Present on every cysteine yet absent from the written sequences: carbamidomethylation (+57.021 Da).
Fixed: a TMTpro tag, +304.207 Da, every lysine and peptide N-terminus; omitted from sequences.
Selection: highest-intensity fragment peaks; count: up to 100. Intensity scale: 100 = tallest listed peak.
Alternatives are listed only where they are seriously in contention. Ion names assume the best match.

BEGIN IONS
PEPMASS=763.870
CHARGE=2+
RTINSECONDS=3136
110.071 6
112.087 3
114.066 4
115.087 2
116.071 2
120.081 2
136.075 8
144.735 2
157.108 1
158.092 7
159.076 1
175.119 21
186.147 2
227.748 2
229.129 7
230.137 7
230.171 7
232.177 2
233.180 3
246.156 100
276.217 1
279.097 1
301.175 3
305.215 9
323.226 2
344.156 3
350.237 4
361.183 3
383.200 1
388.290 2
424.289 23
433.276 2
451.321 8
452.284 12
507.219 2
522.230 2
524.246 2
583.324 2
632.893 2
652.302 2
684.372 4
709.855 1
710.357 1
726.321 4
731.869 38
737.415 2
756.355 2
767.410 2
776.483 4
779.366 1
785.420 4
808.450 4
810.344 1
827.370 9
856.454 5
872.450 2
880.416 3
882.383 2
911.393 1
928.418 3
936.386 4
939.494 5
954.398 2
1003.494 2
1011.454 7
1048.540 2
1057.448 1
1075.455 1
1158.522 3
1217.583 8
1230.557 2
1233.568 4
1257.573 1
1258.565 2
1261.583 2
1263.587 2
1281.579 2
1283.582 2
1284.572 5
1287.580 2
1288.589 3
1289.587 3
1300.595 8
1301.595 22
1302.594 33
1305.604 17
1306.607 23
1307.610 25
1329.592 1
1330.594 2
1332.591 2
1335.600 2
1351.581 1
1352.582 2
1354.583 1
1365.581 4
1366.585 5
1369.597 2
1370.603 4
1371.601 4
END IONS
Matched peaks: 112.087 (immonium R-NH3), 120.081 (immonium F), 136.075 (immonium Y), 157.108 (y1-H2O), 158.092 (y1-NH3), 175.119 (y1), 229.129 (y2-NH3), 246.156 (y2), 305.215 (intact tag), 344.156 (y3-NH3), 361.183 (y3), 424.289 (a1), 452.284 (b1), 507.219 (y4-NH3), 524.246 (y4), 726.321 (y6), 731.869 (parent-CH4SO 2+), 737.415 (b4-CH4SO), 808.450 (b5-CH4SO), 810.344 (y7-NH3), 827.370 (y7), 872.450 (b5), 911.393 (y8-NH3), 928.418 (y8), 939.494 (b6-CH4SO), 1003.494 (b6), 1011.454 (y9-CH4SO), 1057.448 (y9-H2O), 1075.455 (y9), 1217.583 (b8-CH4SO), 1281.579 (b8)
Best hit: FM(+15.99)TTAMYDAR
Posterior probability: 0.55
Close rivals: FMTTAM(+15.99)YDAR (0.40)
Localization is not certain.
From protein: Regulator of nonsense transcripts 1 (UPF1, Q92900); Taxon: Homo sapiens; Precursor neutral mass: 1525.725 Da

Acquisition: Sampled organism(s): Homo sapiens. Conditions of this sample: material: cells. The digest was prepared with trypsin. Fragmentation method: HCD.